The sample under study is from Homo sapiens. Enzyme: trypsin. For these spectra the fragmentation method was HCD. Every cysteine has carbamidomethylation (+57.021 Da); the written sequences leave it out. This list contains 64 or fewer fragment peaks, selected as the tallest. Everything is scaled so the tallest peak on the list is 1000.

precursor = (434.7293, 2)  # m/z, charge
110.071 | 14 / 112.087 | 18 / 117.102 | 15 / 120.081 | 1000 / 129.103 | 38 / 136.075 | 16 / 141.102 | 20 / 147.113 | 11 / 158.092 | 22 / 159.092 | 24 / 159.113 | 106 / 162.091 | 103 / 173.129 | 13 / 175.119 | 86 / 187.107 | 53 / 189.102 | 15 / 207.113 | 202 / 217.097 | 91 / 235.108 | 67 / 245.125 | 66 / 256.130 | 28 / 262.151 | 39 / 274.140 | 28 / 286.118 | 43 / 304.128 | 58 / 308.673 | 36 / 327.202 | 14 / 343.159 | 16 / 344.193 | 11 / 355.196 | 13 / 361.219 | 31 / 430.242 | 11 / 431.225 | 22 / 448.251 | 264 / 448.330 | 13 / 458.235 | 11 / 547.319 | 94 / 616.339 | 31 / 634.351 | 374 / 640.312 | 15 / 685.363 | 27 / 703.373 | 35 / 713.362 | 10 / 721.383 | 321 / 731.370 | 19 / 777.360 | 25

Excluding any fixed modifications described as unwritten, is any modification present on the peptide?
No, nothing to report.

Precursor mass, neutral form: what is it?
Result 867.444 Da; calc: (m/z − 1.00728) × 2.

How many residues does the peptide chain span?
A total of 8 residues.

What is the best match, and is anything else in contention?
FSSVSVSR
Confidence: 99%

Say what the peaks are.
120.08,F immonium
634.35,y6
721.38,y7
448.25,y4
207.11,a2
159.11,int. SV-CO
547.32,y5
217.10,b2-H2O
175.12,y1
235.11,b2
245.13,y2-NH3
304.13,b3-H2O
187.11,int. SV
262.15,y2
308.67,y6-H2O++
703.37,y7-H2O
361.22,y3
616.34,y6-H2O
256.13,int. SSV-H2O
274.14,int. SSV
431.23,y4-NH3
158.09,y1-NH3
112.09,R-NH3 immonium
344.19,y3-NH3
430.24,y4-H2O